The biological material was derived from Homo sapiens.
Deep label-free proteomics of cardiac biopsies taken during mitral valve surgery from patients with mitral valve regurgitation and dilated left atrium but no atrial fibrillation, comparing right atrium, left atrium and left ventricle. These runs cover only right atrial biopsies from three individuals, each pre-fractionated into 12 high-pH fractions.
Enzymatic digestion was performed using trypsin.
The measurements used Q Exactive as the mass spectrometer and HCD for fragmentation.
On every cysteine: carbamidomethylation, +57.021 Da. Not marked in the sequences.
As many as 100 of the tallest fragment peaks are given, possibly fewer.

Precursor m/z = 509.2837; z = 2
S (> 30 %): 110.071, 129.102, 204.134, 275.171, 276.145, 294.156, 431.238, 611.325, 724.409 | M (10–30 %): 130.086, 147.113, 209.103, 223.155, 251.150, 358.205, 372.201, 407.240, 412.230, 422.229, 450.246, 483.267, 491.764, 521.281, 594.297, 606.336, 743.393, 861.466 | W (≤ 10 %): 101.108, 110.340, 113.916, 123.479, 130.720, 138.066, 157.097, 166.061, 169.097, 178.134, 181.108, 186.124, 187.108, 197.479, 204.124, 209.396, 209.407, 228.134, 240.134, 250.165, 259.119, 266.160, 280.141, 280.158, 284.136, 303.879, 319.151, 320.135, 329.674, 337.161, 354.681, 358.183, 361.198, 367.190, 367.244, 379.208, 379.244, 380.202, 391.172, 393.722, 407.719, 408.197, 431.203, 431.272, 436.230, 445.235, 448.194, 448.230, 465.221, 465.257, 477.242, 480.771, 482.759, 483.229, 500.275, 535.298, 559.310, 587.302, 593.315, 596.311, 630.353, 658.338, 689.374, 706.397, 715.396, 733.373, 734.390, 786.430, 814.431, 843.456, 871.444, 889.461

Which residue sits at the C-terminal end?
Lysine, i.e. K.

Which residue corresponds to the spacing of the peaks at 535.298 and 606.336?
gap=71.038; residue=alanine (A); residue mass=71.037

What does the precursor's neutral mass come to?
1016.553 Da = 2 × (m/z − 1.00728).

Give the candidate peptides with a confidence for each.
GVHIQAHAGK
Match confidence: 0.99

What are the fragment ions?
y1	147.113
y2	204.134
y3	275.171
y4	412.230
y5	483.267
y6	611.325
y7	724.409
y8	861.466
y8(2+)	431.238
y9(2+)	480.771
b2	157.097
b3	294.156
b4	407.240
b5	535.298
b6	606.336
b7	743.393
b7(2+)	372.201
b8	814.431
b8(2+)	407.719
b9	871.444
b9(2+)	436.230
y1-17	130.086
y2-18	186.124
y2-17	187.108
y6-17	594.297
b3-18	276.145
a2	129.102
a3	266.160
a4	379.244
a7	715.396
a8	786.430
a9	843.456
p-18(2+)	500.275
internal-AH-28	181.108
internal-AH	209.103
internal-HI-28	223.155
internal-HI	251.150
internal-AHA	280.141
internal-QAH	337.161
internal-HIQ	379.208
internal-QAHA	408.197
internal-HIQA	450.246
immonium K	101.108
immonium H	110.071

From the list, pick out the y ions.
y1, y2, y3, y4, y5, y6, y7, y8 and y9.